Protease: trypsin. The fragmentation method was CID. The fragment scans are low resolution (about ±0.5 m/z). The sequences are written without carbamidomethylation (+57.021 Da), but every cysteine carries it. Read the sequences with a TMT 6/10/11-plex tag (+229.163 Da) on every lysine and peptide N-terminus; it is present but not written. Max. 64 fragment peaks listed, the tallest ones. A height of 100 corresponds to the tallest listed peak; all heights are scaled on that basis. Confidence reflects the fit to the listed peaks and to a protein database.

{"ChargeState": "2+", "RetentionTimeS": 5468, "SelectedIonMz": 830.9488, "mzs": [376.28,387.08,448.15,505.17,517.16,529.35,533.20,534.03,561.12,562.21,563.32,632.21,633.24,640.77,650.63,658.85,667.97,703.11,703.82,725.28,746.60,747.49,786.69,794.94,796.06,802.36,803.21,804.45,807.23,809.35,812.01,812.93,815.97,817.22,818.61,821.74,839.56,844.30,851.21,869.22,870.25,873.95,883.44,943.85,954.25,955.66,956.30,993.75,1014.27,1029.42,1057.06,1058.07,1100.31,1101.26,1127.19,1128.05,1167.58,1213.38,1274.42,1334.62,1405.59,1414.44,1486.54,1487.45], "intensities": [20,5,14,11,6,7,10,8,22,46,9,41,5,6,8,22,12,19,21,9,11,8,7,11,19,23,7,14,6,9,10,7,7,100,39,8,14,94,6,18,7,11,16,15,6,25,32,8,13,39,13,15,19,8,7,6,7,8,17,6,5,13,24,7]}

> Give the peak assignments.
[(387.08, "y3"), (817.22, "y7"), (1029.42, "y9"), (1100.31, "y10"), (1213.38, "y11"), (448.15, "b1"), (561.12, "b2"), (632.21, "b3"), (844.30, "b5"), (1014.27, "b7"), (1274.42, "b9"), (1486.54, "b11"), (517.16, "y4-17"), (533.20, "a2"), (821.74, "precursor-18(2+)"), (633.24, "b3 isotope"), (1101.26, "y10 isotope"), (1487.45, "b11 isotope")]

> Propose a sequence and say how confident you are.
W(+31.99)LAPDGLIFPDR, probability 90%

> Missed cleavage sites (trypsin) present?
The peptide contains none.

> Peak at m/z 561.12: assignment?
The ion b2 gives the peak at m/z 561.12; it corresponds to the first 2 residues (WL), charge 1+.

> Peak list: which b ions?
b1, b2, b3, b5, b7, b9 and b11.